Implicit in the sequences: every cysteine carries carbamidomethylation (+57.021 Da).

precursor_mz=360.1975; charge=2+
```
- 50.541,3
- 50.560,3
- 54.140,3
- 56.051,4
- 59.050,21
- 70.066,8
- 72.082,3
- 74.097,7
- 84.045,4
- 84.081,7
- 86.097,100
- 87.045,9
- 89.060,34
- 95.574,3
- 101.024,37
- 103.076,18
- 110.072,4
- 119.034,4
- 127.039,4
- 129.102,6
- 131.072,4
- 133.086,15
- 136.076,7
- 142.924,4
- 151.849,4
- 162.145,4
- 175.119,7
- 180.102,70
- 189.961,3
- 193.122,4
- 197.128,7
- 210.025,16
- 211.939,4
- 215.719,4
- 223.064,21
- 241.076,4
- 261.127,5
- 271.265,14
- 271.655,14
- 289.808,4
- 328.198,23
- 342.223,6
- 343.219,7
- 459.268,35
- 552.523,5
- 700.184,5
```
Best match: LM(ox)VAGGR
Estimated probability: 70%
Close rivals: other 30%
Labelled peaks: 72.082 = immonium V, 86.097 = immonium L/I, 175.119 = y(1), 197.128 = b(2)-CH4SO, 261.127 = b(2), 328.198 = prec-CH4SO++, 459.268 = y(5)

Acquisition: Recorded for this sample: organism: Helicobacter pylori. The digestion used trypsin.